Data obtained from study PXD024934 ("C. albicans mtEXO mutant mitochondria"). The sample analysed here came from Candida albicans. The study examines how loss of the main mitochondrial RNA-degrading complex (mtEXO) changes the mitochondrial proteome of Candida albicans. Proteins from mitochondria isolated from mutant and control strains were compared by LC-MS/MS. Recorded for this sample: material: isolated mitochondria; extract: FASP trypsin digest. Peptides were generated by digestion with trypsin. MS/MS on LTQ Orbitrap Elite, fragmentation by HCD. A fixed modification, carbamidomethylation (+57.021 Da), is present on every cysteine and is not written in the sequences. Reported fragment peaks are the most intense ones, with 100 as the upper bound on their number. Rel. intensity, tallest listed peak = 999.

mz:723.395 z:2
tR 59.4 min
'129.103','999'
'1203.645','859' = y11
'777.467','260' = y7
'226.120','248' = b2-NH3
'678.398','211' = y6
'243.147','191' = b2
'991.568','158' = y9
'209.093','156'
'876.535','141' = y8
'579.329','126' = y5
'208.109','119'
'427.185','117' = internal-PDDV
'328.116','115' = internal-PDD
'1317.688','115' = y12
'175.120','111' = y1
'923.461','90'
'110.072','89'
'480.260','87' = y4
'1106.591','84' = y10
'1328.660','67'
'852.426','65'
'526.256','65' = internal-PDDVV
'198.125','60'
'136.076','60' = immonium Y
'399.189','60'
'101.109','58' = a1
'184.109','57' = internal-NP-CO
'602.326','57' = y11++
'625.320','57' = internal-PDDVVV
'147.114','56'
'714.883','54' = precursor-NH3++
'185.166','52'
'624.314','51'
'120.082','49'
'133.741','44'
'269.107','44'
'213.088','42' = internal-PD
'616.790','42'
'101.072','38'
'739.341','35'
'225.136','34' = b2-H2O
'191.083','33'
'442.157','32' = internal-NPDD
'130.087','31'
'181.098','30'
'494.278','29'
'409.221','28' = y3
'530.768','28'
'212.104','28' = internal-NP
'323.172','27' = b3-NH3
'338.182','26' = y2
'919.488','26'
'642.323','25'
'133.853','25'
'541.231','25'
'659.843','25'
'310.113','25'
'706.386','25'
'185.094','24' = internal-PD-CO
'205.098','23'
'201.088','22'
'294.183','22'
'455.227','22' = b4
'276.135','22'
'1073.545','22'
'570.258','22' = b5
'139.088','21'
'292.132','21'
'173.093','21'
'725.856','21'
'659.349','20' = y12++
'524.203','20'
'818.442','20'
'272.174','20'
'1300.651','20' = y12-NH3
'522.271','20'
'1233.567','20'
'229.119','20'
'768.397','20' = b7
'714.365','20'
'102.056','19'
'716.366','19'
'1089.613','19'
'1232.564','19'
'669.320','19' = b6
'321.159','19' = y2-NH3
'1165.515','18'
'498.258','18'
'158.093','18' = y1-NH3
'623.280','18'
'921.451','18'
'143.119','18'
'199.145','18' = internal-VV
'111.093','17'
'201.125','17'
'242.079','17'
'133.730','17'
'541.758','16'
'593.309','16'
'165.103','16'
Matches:
#1 KNPDDVVVVAAYR	confident
PTMs: none
Calculated monoisotopic mass: 1444.7674 Da
Protein match: acetyl-CoA C-acyltransferase (FOX3, Q5AJ90)
Protein's organism: Candida albicans
Neutral mass: 1444.775 Da